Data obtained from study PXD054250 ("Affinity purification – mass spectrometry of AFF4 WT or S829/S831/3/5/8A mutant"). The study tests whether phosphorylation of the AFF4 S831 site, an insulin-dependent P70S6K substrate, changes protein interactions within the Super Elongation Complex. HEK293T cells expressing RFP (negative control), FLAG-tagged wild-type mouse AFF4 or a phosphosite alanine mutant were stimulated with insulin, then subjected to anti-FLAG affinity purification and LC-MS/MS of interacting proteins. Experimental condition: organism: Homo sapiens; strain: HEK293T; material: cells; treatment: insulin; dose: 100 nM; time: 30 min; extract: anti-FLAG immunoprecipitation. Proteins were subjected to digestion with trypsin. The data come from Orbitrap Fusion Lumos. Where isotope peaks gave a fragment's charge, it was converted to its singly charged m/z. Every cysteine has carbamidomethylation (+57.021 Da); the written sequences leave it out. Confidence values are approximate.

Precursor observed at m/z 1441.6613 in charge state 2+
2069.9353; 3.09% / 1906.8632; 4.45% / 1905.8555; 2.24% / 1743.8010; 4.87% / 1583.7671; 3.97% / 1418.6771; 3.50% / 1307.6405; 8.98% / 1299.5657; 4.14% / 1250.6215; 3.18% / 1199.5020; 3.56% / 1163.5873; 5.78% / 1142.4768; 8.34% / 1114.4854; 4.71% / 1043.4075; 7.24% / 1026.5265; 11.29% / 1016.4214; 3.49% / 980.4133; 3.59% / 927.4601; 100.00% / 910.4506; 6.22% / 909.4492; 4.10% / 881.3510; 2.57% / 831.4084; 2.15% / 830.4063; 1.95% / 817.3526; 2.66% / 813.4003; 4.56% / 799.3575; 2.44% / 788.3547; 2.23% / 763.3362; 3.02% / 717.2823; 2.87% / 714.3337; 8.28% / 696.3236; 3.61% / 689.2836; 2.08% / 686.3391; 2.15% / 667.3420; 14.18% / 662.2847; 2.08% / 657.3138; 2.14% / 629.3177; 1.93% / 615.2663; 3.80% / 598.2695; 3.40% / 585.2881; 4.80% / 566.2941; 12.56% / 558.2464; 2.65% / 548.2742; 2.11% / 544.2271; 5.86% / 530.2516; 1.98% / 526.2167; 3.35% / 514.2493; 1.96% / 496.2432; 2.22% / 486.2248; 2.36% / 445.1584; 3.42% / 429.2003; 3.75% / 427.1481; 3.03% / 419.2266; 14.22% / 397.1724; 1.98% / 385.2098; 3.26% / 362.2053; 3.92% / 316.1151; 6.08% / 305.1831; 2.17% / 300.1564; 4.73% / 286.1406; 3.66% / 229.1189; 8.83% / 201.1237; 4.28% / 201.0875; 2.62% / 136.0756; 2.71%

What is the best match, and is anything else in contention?
1. VEAEDLGVYYCFQ(deam)GSHVPYTFGGGTK (0.90)

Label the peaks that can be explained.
{"136.08": "imm(Y)", "201.09": "int(EA)", "201.12": "a2", "229.12": "b2", "286.14": "int(DLG)", "300.16": "b3", "305.18": "y3", "316.12": "int(AED)", "362.21": "y4", "385.21": "int(DLGV)", "419.23": "y5", "429.20": "b4", "445.16": "int(EAED)", "526.22": "b5-H2O", "544.23": "b5", "566.29": "y6", "629.32": "a6", "657.31": "b6", "667.34": "y7", "686.34": "a7", "696.32": "b7-H2O", "714.33": "b7", "813.40": "b8", "830.41": "y8", "909.45": "y9-H2O", "927.46": "y9", "1026.53": "y10", "1163.59": "y11", "1250.62": "y12", "1299.57": "b11", "1307.64": "y13", "1418.68": "y14-H2O", "1583.77": "y15", "1743.80": "y16", "1906.86": "y17", "2069.94": "y18"}

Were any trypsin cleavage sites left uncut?
None.

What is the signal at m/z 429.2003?
The peak at m/z 429.2003 is the ion b4, which here means the first 4 residues (VEAE), charge 1+.

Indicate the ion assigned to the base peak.
m/z 927.4601 is labelled y9, which refers to the last 9 residues (PYTFGGGTK), charge 1+.